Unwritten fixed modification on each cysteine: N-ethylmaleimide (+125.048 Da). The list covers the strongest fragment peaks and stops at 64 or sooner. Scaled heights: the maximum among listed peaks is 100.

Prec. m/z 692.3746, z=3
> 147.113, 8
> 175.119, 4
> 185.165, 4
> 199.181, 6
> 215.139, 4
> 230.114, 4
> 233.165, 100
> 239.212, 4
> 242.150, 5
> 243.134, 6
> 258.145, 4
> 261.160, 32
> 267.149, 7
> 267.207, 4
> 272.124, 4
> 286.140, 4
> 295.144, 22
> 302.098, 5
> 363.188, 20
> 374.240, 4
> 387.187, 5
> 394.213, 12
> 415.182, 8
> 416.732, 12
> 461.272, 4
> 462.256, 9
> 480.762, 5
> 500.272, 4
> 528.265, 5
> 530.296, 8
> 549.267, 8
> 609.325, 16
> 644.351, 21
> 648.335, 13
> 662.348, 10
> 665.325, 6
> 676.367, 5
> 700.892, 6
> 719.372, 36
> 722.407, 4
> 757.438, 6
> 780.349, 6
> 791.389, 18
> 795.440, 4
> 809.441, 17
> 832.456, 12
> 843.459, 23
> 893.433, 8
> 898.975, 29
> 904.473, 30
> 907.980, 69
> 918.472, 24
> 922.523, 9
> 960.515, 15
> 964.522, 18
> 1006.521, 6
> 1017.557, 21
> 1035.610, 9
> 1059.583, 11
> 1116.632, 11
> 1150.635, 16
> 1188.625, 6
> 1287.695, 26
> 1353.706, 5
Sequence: FLEGDLIHDLLSIFVSEK (secure)
Modified residues: none
Molecular formula: C97H151N21O29
Precursor mass error: +1.6 ppm
Cleavages seen: 15 of 17
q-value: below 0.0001
Protein's organism: Drosophila melanogaster
Residues whose order the peaks leave open: G4-D5, S16-E17
Peaks accounted for:
- 147.11: y_1
- 215.14: internal-LE-CO
- 233.17: a_2
- 243.13: internal-LE
- 258.15: y_2-H2O
- 261.16: b_2
- 286.14: internal-GDL
- 302.10: internal-EGD
- 363.19: y_3
- 415.18: internal-LEGD
- 462.26: y_4
- 609.33: y_5
- 644.35: y_11++
- 700.89: y_12++
- 722.41: y_6
- 757.44: y_13++
- 809.44: y_7
- 843.46: y_15++
- 898.98: y_16-H2O++
- 907.98: y_16++
- 922.52: y_8
- 964.52: y_17++
- 1035.61: y_9
- 1150.64: y_10
- 1287.70: y_11
- 1353.71: b_12

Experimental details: Sample origin: Drosophila melanogaster. Digestion of the proteins employed trypsin. MS instrument: Q Exactive Plus | fragmentation: HCD.